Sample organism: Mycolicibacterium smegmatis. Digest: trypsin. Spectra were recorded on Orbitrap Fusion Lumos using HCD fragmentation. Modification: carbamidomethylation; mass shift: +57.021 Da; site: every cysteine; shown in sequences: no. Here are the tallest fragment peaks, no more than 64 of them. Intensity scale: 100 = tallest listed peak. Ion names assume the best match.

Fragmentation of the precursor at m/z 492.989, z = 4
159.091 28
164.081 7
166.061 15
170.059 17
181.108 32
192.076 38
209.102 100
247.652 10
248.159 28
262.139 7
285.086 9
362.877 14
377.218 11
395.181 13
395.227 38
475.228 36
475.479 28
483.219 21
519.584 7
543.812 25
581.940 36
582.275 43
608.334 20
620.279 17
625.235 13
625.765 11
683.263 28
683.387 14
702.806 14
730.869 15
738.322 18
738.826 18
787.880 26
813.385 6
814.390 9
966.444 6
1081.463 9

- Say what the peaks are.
  * 248.159 = y2 +TK
* 395.227 = y3 +F
* 247.652 = y4(2+) +V
* 543.812 = y8(2+)
* 362.877 = y8(3+)
* 608.334 = y9(2+) +E
* 787.880 = y12(2+) +DDE
* 475.228 = y14(4+) +HW
* 209.102 = b2 +AH
* 395.181 = b3 +W
* 625.235 = b5 +DD
* 738.322 = b11(2+)
* 377.218 = y3-18
* 181.108 = a2
* 159.091 = Imm-W
* 475.479 = y14(4+) 13C
* 738.826 = b11(2+) 13C

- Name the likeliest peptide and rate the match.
  AHWDDEELRWHVFTK
Conf.: 99%